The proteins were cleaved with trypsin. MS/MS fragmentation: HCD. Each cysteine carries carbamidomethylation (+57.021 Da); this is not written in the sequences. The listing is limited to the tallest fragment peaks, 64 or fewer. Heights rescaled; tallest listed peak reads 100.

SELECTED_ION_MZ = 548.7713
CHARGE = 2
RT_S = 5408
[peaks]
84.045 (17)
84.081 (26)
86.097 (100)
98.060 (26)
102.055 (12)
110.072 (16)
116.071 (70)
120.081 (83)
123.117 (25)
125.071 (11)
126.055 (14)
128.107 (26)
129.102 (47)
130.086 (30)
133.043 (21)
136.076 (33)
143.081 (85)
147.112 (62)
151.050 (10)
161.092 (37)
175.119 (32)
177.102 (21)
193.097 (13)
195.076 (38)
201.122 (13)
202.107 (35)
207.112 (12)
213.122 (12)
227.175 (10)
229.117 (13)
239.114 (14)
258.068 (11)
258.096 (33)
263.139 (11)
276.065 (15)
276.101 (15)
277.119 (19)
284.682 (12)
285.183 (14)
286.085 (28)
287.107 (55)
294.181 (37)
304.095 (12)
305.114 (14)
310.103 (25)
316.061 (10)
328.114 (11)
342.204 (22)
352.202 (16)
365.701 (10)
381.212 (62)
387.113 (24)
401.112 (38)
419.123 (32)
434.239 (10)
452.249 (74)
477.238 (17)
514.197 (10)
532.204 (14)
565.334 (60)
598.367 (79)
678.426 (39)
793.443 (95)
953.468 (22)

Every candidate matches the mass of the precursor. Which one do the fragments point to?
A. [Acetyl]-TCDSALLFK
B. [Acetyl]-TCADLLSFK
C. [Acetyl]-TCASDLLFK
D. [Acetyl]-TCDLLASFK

Option D.

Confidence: 0.85
Marked peaks: K-NH3 immonium at 84.081; L/I immonium at 86.097; a1 at 116.071; F immonium at 120.081; y1-H2O at 129.102; y1-NH3 at 130.086; C(cam) immonium at 133.043; y1 at 147.112; int. DL-CO at 201.122; int. LL at 227.175; int. DL at 229.117; int. CD at 276.065; a2 at 276.101; b2-H2O at 286.085; y2 at 294.181; b2 at 304.095; int. DLL at 342.204; y3 at 381.212; b3-H2O at 401.112; b3 at 419.123; y4-H2O at 434.239; y4 at 452.249; y8²⁺ at 477.238; b4-H2O at 514.197; b4 at 532.204; y5 at 565.334; y7 at 793.443; y8 at 953.468